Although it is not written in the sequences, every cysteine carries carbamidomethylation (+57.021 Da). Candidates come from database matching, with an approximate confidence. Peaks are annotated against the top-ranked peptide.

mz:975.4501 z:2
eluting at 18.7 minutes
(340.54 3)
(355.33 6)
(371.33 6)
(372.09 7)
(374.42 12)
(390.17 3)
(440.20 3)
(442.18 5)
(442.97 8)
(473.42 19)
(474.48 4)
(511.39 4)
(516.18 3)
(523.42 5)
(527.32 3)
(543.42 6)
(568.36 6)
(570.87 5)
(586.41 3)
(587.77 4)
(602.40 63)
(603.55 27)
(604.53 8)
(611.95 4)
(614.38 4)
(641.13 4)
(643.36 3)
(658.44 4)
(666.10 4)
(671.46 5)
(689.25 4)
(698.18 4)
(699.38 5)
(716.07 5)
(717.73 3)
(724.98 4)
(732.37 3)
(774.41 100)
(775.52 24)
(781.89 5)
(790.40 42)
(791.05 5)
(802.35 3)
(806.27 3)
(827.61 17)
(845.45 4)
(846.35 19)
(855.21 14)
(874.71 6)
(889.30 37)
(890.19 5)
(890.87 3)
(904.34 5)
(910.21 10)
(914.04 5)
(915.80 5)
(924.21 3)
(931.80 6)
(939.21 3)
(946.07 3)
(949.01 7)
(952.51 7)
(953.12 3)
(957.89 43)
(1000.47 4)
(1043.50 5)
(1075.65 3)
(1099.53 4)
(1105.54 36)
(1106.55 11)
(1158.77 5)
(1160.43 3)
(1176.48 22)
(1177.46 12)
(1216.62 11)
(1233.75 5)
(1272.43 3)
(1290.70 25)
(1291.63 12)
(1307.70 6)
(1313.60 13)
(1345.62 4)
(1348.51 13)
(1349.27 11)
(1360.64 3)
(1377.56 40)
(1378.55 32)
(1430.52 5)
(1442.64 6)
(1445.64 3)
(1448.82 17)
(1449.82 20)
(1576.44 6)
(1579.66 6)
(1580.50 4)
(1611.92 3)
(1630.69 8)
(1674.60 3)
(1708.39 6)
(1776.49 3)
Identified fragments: 374.42 [y3]; 473.42 [y4]; 602.40 [y5]; 774.41 [y7]; 889.30 [y8]; 1105.54 [y10]; 1290.70 [y12]; 1377.56 [y13]; 1448.82 [y14]; 1579.66 [y15]; 790.40 [y15²⁺]; 855.21 [y16²⁺]; 371.33 [b3]; 845.45 [b8]; 1176.48 [b11]; 1348.51 [b13]; 1000.47 [y9-H2O]; 1360.64 [y13-NH3]; 910.21 [y17-H2O²⁺]; 643.36 [b6-NH3]; 827.61 [b8-H2O]; 1043.50 [b10-H2O]; 1630.69 [b16-NH3]; 1216.62 [y11-NH3 or b12-NH3]; 474.48 [y4 M+1]; 603.55 [y5 M+1]; 775.52 [y7 M+1]; 890.19 [y8 M+1]; 1106.55 [y10 M+1]; 1177.46 [b11 M+1]; 1291.63 [y12 M+1]; 1378.55 [y13 M+1]; 1580.50 [y15 M+1]
Leading candidate: IQEMASGQSEDGDEVAKR (99%)
Chemical formula: C77H128N24O33S
Calculated mass: 1948.8796 Da
Precursor error: +3.1 ppm
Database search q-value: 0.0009
Source protein: Stress-induced protein sti1, putative (Tb05.26K5.210, Q57ZX0)
Position in protein: 477-494
Organism: Trypanosoma brucei
Order not fixed by the main ion series: I1-Q2, G7-Q8, S9-E10, G12-D13, A16-R18

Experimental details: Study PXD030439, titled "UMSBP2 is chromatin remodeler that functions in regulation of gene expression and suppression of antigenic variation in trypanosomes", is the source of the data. The sample was obtained from Trypanosoma brucei. The study examines whether the Trypanosoma brucei zinc-finger protein UMSBP2 acts as a chromatin remodeler. Proteins binding UMSBP2 were captured from cell lysate on an affinity column carrying UMSBP2, eluted with high salt, separated by SDS-PAGE, and gel bands were identified by LC-MS/MS. The sample was digested using trypsin. Which instrument and fragmentation? LTQ Orbitrap and CID. Expect fragment mass errors of up to 0.5 m/z.